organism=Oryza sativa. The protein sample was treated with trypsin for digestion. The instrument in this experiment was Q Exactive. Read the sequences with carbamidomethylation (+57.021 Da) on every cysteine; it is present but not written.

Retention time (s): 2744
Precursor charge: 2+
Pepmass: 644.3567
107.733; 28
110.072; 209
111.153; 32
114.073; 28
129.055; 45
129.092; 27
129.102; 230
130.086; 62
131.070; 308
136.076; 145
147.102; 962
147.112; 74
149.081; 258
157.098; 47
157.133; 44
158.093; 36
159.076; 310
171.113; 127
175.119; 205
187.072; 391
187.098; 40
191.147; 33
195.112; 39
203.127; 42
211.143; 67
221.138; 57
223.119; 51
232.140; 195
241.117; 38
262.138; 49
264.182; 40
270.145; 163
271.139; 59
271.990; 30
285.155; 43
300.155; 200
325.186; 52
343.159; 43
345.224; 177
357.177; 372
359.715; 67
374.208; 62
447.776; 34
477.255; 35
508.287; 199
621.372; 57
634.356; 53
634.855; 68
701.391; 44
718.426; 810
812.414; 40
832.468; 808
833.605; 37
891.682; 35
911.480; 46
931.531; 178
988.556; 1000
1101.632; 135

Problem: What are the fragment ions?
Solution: y9+ 988.556; y6+ 718.426; y7+ 832.468; b2+ 187.072; b4+ 357.177; a2+ 159.076; int(GV-CO) 129.102; y1+ 175.119; b3+ 300.155; y4+ 508.287; y2+ 232.140; y8+ 931.531; y3+ 345.224; immonium Y 136.076; y10+ 1101.632; int(IG) 171.113; int(PL) 211.143; y6++ 359.715; int(PLY) 374.208; int(GVN) 271.139; y5+ 621.372; int(NPL) 325.186; int(GV) 157.098; y6-NH3+ 701.391; y1-NH3+ 158.093

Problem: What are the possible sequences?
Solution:
1) DAIGVNPLYIGR (prob. 0.99)

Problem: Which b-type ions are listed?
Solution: b2, b3 and b4.

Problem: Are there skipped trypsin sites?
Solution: There are none.

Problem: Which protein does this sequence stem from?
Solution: Asparagine synthetase [glutamine-hydrolyzing] 1 (Os03g0291500, Q10MX3), residues 139 to 150 (shared; other genes: 1).

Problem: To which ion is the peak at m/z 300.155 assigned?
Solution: At m/z 300.155 the ion is b3+, which denotes the first 3 residues (DAI), charge 1+.